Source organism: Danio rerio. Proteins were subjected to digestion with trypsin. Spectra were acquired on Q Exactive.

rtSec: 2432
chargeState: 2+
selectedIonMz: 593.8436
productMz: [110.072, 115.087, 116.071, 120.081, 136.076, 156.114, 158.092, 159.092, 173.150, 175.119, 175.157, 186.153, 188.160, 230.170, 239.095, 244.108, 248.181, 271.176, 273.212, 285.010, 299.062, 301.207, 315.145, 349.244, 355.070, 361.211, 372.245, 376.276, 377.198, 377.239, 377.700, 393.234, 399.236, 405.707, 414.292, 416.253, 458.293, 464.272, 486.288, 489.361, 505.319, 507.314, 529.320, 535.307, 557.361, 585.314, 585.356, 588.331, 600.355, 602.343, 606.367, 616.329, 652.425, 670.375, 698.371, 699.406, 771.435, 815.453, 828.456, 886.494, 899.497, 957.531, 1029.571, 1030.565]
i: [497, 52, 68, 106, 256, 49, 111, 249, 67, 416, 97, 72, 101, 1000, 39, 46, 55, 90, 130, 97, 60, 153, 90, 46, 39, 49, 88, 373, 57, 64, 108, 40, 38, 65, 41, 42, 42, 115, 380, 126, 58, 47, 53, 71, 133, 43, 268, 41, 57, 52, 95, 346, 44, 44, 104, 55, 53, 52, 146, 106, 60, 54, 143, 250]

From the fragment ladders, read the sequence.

From precursor m/z 593.8436 and charge 2+, the neutral mass comes to 1185.673 Da.

The y ladder begins at 19.018 (water plus a proton) and is read from the C-terminus:
y1 175.119: +156.101 = R
y? 602.343: +427.224 = residues not identified by this step
y? 815.453: +213.110 = perhaps G + R, or N + V (order unknown)
y? 886.494: +71.041 = A
Last y ion to MH+: 300.19 = A with the terminal +229.16

b ions: N-terminus first, starting mass one proton (1.007):
b1 301.207: +300.200 = A with the terminal +229.16
b2 372.245: +71.038 = A
b3 486.288: +114.043 = N
b4 585.356: +99.068 = V
b5 771.435: +186.079 = W
b6 828.456: +57.021 = G
b7 899.497: +71.041 = A
Interval from the last b ion to the full peptide (MH+ less H2O): 269.17 = perhaps L/I + R (order unknown)

Joining the ladders at b 899.497 and y 175.119: 113.07 = L/I

The peptide in the match is [+229.1629]-AANVWGALR, at 1185.682 Da by calculation. Note that the steps do not separate L from I.

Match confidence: 99%
Peak identities:
158.092 → y1-NH3
159.092 → Imm-W
175.119 → y1
230.170 → tag ion
271.176 → y2-NH3
273.212 → a1
301.207 → b1
315.145 → int(WGA)
372.245 → b2
399.236 → y4-NH3
458.293 → a3
486.288 → b3
557.361 → a4
585.314 → y5-NH3
585.356 → b4
602.343 → y5
771.435 → b5
815.453 → y7
828.456 → b6
886.494 → y8
899.497 → b7